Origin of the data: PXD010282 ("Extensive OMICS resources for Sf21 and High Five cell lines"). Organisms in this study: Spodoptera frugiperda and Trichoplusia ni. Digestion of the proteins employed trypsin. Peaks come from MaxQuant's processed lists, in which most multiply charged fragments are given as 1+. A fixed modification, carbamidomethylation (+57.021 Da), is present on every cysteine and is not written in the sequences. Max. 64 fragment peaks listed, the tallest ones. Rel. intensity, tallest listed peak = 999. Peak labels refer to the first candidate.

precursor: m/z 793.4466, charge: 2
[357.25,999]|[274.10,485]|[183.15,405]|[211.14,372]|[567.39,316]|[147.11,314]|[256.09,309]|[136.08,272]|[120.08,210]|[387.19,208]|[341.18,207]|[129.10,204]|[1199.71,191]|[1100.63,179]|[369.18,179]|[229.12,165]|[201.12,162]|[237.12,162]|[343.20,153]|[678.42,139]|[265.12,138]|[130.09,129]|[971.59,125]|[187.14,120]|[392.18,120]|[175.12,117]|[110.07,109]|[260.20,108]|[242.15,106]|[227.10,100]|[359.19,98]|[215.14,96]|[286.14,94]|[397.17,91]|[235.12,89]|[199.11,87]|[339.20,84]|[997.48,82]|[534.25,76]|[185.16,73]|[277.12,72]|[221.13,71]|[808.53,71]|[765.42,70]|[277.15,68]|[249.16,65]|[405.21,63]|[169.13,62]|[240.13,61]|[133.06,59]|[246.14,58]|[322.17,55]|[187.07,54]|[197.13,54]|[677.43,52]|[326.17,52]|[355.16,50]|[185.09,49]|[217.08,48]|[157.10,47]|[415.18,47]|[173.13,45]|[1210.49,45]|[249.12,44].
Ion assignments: 147.11 y_1+ +K | 260.20 y_2+ +L | 357.25 y_3+ +P | 567.39 y_5+ +PI | 808.53 y_7+ +LQ | 971.59 y_8+ +Y | 1100.63 y_9+ +E | 1199.71 y_10+ +V | 274.10 b_3+ +GDT | 387.19 b_4+ +I | 129.10 y_1-H2O+ | 130.09 y_1-NH3+ | 678.42 y_6-NH3+ | 256.09 b_3-H2O+ | 369.18 b_4-H2O+ | 359.19 a_4+ | 183.15 internal PI-CO | 187.14 internal TI-CO | 197.13 internal TI-H2O | 201.12 internal VE-CO | 211.14 internal PI | 215.14 internal TI | 217.08 internal DT | 229.12 internal VE | 242.15 internal LQ | 249.16 internal YL-CO | 277.15 internal YL | 339.20 internal LQP | 392.18 internal VEY | 405.21 internal YLQ | 534.25 internal EYLQ | 136.08 immonium Y
Proposed peptide: GDTIVEYLQPIPLK
How sure: high
Modified residues: none; Matched intensity: 70%; Bond coverage: 9 of 13; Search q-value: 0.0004; Measured neutral mass: 1584.879 Da; Residues whose order the peaks leave open: G1-T3, L8-Q9, P10-I11